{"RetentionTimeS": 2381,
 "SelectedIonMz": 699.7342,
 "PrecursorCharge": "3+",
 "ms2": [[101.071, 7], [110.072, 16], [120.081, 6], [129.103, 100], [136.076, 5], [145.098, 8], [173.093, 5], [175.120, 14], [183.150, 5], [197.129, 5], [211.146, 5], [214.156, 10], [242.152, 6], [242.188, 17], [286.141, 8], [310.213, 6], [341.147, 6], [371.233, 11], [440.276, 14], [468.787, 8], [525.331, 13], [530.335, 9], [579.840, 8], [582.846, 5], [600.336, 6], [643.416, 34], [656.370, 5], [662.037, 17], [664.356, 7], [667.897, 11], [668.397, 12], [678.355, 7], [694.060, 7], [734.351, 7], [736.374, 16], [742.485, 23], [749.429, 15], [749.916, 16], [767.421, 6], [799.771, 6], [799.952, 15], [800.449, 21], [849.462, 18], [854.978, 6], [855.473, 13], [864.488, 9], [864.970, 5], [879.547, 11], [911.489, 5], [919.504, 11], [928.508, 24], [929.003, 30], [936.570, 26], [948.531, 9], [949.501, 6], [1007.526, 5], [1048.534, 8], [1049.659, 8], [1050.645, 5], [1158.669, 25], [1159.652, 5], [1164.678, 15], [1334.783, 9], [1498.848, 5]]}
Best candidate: LKEQTYGIDIGHVLEIIR
Confidence: 99%
Modified residues: none | Formula: C95H157N25O28 | Calculated monoisotopic mass: 2096.1630 Da | Mass error: +8.5 ppm | Share of listed intensity explained: 58% | Bond coverage: 14 of 17 | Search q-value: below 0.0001 | Protein: CheW protein (SAMN02745219_02755, A0A1M6K151) | Position in protein: 16-33 | Stretches of unproven order: G7-I8, E15-I17
Labelled peaks: [(175.120, "y1"), (530.335, "y4"), (643.416, "y5"), (742.485, "y6"), (879.547, "y7"), (440.276, "y7++"), (936.570, "y8"), (468.787, "y8++"), (1049.659, "y9"), (525.331, "y9++"), (1164.678, "y10"), (582.846, "y10++"), (1334.783, "y12"), (667.897, "y12++"), (749.429, "y13++"), (799.952, "y14++"), (928.508, "y16++"), (662.037, "y17+++"), (242.188, "b2"), (371.233, "b3"), (600.336, "b5"), (1048.534, "b9"), (678.355, "b12++"), (854.978, "y15-H2O++"), (855.473, "y15-NH3++"), (919.504, "y16-H2O++"), (694.060, "precursor-NH3+++"), (286.141, "internal GID"), (101.071, "Q immonium"), (110.072, "H immonium"), (136.076, "Y immonium"), (668.397, "y12++ isotope"), (800.449, "y14++ isotope"), (929.003, "y16++ isotope")]
Looks chimeric with: QLPLVIFAASGGAR, charge 2, m/z 700.40; its peaks: b2 242.152, y8 736.374, y9 849.462, y10 948.531, y12 1158.669

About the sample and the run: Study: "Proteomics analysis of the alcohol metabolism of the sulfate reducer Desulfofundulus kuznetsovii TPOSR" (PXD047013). The specimen is from Desulfofundulus sp. TPOSR. Experimental condition: strain: TPOSR (DSM 110707); genome: GCF_011393055.1; material: cells; treatment: lactate (20 mM) as electron donor; time: mid-exponential phase. Digestion protease: trypsin. Acquired on Orbitrap Exploris 480 with HCD.